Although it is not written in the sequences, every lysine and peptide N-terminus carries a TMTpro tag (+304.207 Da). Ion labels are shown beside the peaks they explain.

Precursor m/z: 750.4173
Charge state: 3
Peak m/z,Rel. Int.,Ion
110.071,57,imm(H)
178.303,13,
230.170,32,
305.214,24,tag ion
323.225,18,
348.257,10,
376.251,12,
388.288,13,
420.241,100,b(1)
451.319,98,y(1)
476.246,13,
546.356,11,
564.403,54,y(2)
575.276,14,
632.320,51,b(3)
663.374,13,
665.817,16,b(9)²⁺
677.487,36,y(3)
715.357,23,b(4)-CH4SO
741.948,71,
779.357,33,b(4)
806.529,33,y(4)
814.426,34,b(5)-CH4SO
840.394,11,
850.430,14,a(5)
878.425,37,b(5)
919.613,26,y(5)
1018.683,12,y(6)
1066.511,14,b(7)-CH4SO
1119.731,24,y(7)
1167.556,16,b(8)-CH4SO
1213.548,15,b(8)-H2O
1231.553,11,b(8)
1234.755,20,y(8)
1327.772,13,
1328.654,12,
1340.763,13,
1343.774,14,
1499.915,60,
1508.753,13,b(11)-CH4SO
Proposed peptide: DPDM(+15.99)VHN(+0.98)TVLELIK (prob. 99%)
Mass error: +1.4 ppm
Share of listed intensity explained: 69%
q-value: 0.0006
Protein's organism: Mus musculus
Measured neutral mass: 2248.230 Da

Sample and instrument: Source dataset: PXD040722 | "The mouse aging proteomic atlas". Biological source: Mus musculus. Sample conditions: strain: C57BL/6J; genotype: wild type; mixed in run: ages 6, 15, 24 and 30 months. Proteolytic enzyme: trypsin. Instrument: Orbitrap Fusion Lumos.